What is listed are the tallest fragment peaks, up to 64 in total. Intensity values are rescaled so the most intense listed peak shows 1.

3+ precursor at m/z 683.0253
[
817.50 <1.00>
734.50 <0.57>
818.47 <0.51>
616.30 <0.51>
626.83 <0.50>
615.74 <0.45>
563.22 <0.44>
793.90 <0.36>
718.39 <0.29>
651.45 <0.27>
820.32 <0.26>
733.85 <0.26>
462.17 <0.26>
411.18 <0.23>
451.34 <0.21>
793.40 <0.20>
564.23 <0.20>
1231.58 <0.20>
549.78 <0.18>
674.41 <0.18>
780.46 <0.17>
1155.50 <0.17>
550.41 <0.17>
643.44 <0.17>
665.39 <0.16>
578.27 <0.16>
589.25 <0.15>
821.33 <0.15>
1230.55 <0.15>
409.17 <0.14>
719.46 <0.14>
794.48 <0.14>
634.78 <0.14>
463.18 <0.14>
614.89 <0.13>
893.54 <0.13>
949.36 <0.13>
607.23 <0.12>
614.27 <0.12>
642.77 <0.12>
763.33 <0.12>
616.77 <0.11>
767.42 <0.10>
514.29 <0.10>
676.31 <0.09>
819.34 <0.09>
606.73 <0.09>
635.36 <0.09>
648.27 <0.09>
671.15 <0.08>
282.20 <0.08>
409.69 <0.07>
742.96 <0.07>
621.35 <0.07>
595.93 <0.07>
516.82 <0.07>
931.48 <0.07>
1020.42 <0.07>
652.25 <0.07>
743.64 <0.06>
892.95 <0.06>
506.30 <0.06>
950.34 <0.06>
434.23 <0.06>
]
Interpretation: (+304.21)-ADLNVPLAEGSITDDGR
Probability correct: 99%
Monoisotopic mass: 2046.0554 Da
Precursor mass error: -0.7 ppm
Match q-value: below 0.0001
Protein match: Phosphoglycerate kinase (pgk, A0A291Q5S5)
Protein positions: 21-37
Measured neutral mass: 2046.054 Da
Interpreted peaks: 282.20 y5++; 411.18 y8++; 462.17 y4; 549.78 b8++; 563.22 y5; 564.23 y5 M+1; 614.27 b9++; 616.30 y12++; 642.77 b10++; 665.39 y13++; 676.31 y6; 718.39 b4; 719.46 b4 M+1; 733.85 b12-H2O++; 742.96 b12++; 763.33 y7; 793.90 b13++; 817.50 b5; 818.47 b5 M+1; 820.32 y8; 821.33 y8 M+1; 931.48 y9-H2O; 949.36 y9; 950.34 y9 M+1; 1020.42 y10; 1230.55 y12

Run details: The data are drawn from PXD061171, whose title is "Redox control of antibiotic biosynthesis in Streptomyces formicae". Species: Streptomyces formicae. Sample conditions: material: whole-cell biomass; medium: SFM agar; time: 5 days growth. The protease here was trypsin. These are CID spectra acquired on Orbitrap Eclipse. MS2 resolution: low (0.5 m/z tolerance).